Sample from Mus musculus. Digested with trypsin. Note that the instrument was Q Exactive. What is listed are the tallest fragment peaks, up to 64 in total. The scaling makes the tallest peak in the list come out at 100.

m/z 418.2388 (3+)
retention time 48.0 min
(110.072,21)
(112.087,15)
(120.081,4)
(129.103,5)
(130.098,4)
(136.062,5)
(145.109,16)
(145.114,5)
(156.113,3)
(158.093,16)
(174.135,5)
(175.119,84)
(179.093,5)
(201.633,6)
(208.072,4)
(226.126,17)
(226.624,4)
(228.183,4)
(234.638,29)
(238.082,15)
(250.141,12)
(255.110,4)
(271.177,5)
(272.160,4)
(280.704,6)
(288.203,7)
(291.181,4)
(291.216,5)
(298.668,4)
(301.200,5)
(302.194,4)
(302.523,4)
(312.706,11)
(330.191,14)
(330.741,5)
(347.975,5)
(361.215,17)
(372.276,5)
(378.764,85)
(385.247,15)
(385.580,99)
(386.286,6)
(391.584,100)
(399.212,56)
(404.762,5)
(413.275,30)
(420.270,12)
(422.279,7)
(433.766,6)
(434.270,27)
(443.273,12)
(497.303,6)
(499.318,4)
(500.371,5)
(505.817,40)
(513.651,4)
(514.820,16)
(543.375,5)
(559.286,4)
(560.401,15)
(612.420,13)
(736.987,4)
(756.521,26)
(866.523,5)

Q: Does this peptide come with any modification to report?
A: Yes. To be listed: an iTRAQ 4-plex tag on the N-terminus, phosphorylation on S3 and an iTRAQ 4-plex tag on K6.

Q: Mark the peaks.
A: 175.119 is y1 +R, 288.203 is y2 +I, 560.401 is y3 +K[+144.1021], 280.704 is y3²⁺, 756.521 is y5 +PV, 378.764 is y5²⁺, 330.191 is b2 +[+144.1021]-GQ, 158.093 is y1-NH3, 271.177 is y2-NH3, 543.375 is y3-NH3, 413.275 is y6-H3PO4²⁺, 399.212 is b3-H3PO4, 434.270 is b6-H3PO4²⁺, 174.135 is a1, 302.194 is a2, 385.580 is parent-H3PO4³⁺, 372.276 is internal-VK[+144.1021], 386.286 is internal-K[+144.1021]I, 112.087 is R-NH3 immonium, 145.109 is tag ion

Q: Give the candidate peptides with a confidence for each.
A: [+144.1021]-GQS[+79.9663]PVK[+144.1021]IR
Chance of being right: 0.99